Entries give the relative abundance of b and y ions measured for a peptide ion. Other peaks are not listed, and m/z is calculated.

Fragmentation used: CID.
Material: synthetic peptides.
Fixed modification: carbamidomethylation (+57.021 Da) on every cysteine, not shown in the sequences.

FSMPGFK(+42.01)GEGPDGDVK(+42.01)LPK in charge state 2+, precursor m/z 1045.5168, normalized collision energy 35
862.946/100 y16(2+)
928.467/19 y17(2+)
1253.637/17 y12
1067.573/10 y10
798.472/6 y7
1010.552/5 y9
1423.743/5 y13
837.396/4 b7
1023.460/4 b9
1846.868/4 b17
626.424/3 y5
527.355/2 y4
1196.616/2 y11
1292.562/2 b12
357.250/1 y3
627.322/1 y12(2+)
1080.482/1 b10
1464.610/1 b14
1724.885/1 y16
1733.784/1 b16

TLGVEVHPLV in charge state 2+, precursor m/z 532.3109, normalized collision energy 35
849.483/100 y8
215.139/27 b2
693.393/27 y6
473.771/15 b9(2+)
481.787/11 y9(2+)
465.282/9 y4
371.229/8 b4
564.350/8 y5
272.160/7 b3
500.271/6 b5
736.399/6 b7
328.223/5 y3
792.461/5 y7
833.452/5 b8
417.229/3 b8(2+)
599.340/3 b6
231.170/2 y2
425.245/2 y8(2+)
946.536/2 b9

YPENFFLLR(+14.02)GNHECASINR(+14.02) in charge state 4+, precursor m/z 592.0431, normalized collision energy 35
734.361/100 y6
702.350/70 y17(3+)
574.331/26 y5
659.336/21 y16(3+)
544.604/20 b13(3+)
572.298/19 y14(3+)
751.881/17 b12(2+)
621.321/13 y15(3+)
503.294/11 y4
671.326/8 y11(2+)
501.589/5 b12(3+)
523.276/5 y13(3+)
683.351/5 b11(2+)
726.346/5 b18(3+)
261.123/4 b2
303.178/4 y2
416.262/4 y3
432.206/4 y7(2+)
485.581/4 y12(3+)
500.735/3 y8(2+)
504.209/3 b4
597.819/3 b9(2+)
650.637/3 b16(3+)
651.277/3 b5
784.410/3 y13(2+)
816.402/3 b13(2+)
857.944/3 y14(2+)
367.684/2 y6(2+)
390.166/2 b3
447.886/2 y11(3+)
626.330/2 b10(2+)
727.868/2 y12(2+)
863.404/2 y7
931.478/2 y15(2+)
189.135/1 y1
391.181/1 y10(3+)
586.267/1 y10(2+)
597.947/1 b14(3+)
988.500/1 y16(2+)
1053.021/1 y17(2+)

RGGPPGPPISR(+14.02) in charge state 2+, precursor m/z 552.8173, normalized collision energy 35
916.500/100 b10
522.278/93 b6
829.468/71 b9
948.526/48 y10
189.135/43 y1
891.505/36 y9
358.696/31 b8(2+)
417.745/28 y8(2+)
583.356/24 y5
737.430/22 y7
834.483/22 y8
619.331/16 b7
271.151/15 b3
458.754/14 b10(2+)
640.378/14 y6
310.169/12 b7(2+)
486.303/12 y4
369.219/11 y7(2+)
415.238/10 b9(2+)
465.257/10 b5
368.204/9 b4
276.167/8 y2
446.256/6 y9(2+)
474.767/6 y10(2+)
214.130/5 b2
261.643/4 b6(2+)
292.182/4 y5(2+)
389.251/4 y3
716.384/3 b8
320.692/1 y6(2+)